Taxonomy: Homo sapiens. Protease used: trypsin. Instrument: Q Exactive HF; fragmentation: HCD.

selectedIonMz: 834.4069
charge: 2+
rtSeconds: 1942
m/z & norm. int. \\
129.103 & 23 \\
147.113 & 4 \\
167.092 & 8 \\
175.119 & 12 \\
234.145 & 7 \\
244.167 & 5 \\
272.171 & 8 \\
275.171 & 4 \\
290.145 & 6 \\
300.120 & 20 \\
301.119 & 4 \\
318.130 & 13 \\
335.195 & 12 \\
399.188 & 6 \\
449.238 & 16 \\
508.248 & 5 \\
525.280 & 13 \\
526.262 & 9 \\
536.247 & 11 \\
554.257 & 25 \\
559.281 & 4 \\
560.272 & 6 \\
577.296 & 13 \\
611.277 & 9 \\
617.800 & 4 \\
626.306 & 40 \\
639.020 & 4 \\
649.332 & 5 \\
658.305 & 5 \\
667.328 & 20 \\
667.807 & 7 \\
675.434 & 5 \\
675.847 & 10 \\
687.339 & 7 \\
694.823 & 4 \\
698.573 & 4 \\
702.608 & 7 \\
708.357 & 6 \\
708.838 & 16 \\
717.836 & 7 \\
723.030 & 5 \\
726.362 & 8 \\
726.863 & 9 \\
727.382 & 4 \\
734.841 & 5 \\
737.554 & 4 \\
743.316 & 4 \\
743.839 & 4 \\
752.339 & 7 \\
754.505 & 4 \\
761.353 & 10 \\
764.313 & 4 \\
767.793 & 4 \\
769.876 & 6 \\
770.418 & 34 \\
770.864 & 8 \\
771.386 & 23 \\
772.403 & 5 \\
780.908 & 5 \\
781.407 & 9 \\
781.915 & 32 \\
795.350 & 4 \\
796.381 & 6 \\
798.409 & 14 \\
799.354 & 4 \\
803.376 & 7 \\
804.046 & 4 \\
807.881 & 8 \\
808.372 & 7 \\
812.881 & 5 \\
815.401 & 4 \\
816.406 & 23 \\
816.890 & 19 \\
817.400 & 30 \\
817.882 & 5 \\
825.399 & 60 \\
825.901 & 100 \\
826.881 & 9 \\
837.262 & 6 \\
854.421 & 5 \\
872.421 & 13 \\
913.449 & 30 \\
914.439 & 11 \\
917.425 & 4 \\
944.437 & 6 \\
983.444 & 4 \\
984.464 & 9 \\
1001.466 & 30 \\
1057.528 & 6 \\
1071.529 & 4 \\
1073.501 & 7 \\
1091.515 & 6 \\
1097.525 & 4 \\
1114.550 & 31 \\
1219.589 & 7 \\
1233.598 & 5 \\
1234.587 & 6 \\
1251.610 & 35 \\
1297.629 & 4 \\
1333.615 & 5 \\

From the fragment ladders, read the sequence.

Since the precursor at m/z 834.4069 has charge 2+, its neutral mass is 1666.799 Da.

For the y series, read from the C-terminus and start from water plus a proton (19.018):
y1 147.113: +128.095 = K
y2 234.145: +87.032 = S
y3 335.195: +101.050 = T
y4 449.238: +114.043 = N
y5 577.296: +128.058 = Q
y6 771.386: +194.090 = H(+57.02)
y7 872.421: +101.035 = T
y8 1001.466: +129.045 = E
y9 1114.550: +113.084 = L/I
y10 1251.610: +137.060 = H
Last y ion to whole peptide (MH+): 416.20 = an unassigned stretch

The b series is read from the N-terminus and starts from a proton (1.007):
b 318.130: +317.123 = possibly M + W
b 554.257: +236.127 = possibly H + V
b 796.381: +242.124 = possibly E + L/I, or K + N
b 1091.515: +295.134 = an unassigned stretch
b 1219.589: +128.074 = Q
b 1333.615: +114.026 = N
Going from the last b ion to the whole peptide (MH+ minus water): 316.18 = an unassigned stretch

The complement of y 1251.610 lies 99.07 from b 318.130: V

Combined: [317.123]VHLETH[Carbamidomethyl]QNTSK. These steps give only the mass of each gap. L is written for L/I.

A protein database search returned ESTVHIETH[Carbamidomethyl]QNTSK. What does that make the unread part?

317.123 Da is EST, whose residues add up to 317.122.
Whole peptide: calculated 1666.791 Da, measured 1666.799.

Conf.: 90%
Fragment annotation: precursor-17^2 825.901; precursor-18^2 825.399; y10^2 626.306; y10 1251.610; y9 1114.550; y8 1001.466; b5 554.257; y1-18 129.103; y6 771.386; b3-18 300.120; b12-18^2 708.838; y4 449.238; y7 872.421; b3 318.130; y5 577.296; y3 335.195; b5-18 536.247; b13^2 761.353; y11^2 675.847; y12^2+i 726.863; a5 526.262; y12^2 726.362; y2 234.145; b12^2 717.836; b13-18^2 752.339; b10 1219.589; b9-18 1073.501; y5-17 560.272; y13^2 769.876; b4-18 399.188; b7 796.381; b9 1091.515; y10-17 1234.587; y7-18 854.421; b11 1333.615; b6-18 649.332; b11-18^2 658.305; y10-18 1233.598; y10-17^2 617.800; y1 147.113; y5-18 559.281; y8-18 983.444; y9-17 1097.525